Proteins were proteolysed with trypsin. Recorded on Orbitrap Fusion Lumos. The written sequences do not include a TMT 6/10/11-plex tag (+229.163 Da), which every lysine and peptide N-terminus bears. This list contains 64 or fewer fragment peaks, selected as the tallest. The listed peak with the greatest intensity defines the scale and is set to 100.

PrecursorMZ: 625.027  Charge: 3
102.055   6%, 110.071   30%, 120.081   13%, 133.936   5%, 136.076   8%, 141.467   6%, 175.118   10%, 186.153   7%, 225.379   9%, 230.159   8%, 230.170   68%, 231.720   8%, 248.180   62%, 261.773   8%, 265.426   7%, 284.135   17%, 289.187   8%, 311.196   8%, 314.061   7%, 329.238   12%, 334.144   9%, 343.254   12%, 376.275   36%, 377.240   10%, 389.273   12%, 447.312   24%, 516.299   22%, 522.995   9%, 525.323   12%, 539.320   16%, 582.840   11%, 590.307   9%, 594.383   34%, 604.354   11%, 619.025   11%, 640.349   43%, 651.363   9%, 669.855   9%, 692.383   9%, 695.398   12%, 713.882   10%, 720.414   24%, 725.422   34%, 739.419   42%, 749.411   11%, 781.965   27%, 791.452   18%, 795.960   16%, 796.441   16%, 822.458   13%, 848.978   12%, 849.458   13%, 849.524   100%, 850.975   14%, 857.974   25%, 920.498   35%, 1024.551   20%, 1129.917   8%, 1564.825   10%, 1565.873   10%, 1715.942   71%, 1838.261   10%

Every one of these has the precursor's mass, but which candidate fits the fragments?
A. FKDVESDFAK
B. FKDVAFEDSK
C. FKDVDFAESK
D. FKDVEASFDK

A.

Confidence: 0.99
Fragment annotation: Imm-E 102.055 | Imm-F 120.081 | whole tag 230.170 | y1 376.275 | b1 377.240 | y2 447.312 | b5²⁺ 539.320 | b6²⁺ 582.840 | y3 594.383 | prec-H2O³⁺ 619.025 | b7²⁺ 640.349 | y4-NH3 692.383 | b8²⁺ 713.882 | b9²⁺ 749.411 | y5 796.441 | b3 849.524 | y7 1024.551